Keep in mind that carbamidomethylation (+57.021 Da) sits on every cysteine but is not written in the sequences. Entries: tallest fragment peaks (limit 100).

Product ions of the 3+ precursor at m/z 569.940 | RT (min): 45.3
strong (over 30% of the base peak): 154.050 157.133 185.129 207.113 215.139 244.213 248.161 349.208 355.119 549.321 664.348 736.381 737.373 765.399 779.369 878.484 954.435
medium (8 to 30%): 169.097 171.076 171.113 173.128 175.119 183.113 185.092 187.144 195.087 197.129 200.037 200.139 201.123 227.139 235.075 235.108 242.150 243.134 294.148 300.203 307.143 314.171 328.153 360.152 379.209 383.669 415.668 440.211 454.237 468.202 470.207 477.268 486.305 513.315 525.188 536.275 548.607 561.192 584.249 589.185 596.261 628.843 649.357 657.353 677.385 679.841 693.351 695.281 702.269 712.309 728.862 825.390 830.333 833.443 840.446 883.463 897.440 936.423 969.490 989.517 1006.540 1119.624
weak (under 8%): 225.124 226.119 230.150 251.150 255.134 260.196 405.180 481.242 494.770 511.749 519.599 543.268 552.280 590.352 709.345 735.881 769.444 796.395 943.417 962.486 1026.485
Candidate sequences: {"SM[+15.9949]CGHIQLTDSITTK": "99%"}
Mods: oxidation on M2; Elemental formula: C69H118N20O26S2; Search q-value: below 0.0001
Explained peaks: {"248.161": "y2 +TK", "349.208": "y3 +T", "549.321": "y5 +SI", "664.348": "y6 +D", "765.399": "y7 +T", "878.484": "y8 +L", "1006.540": "y9 +Q", "1119.624": "y10 +I", "628.843": "y11 2+ +H", "657.353": "y12 2+ +G", "737.373": "y13 2+ +C", "235.075": "b2 +SM[+15.9949]", "589.185": "b5 +CGH", "702.269": "b6 +I", "830.333": "b7 +Q", "415.668": "b7 2+", "943.417": "b8 +L", "230.150": "y2-H2O", "989.517": "y9-NH3", "494.770": "y9-H2O 2+", "728.862": "y13-NH3 2+", "171.076": "b2-CH4SO", "525.188": "b5-CH4SO", "561.192": "a5", "548.607": "precursor-CH4SO 3+", "355.119": "int(CGH)", "379.209": "int(HIQ)", "468.202": "int(CGHI)"}

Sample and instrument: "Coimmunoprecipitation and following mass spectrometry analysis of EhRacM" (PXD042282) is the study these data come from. The sample comes from Entamoeba histolytica HM-1:IMSS. Experimental condition: strain: HM-1:IMSS; material: trophozoites; genotype: HA-EhRacM overexpression; treatment: DSP crosslinking; medium: BIS medium; extract: anti-HA co-immunoprecipitation eluate. Digestion: trypsin. Measurements were performed with Orbitrap Fusion Lumos as the instrument.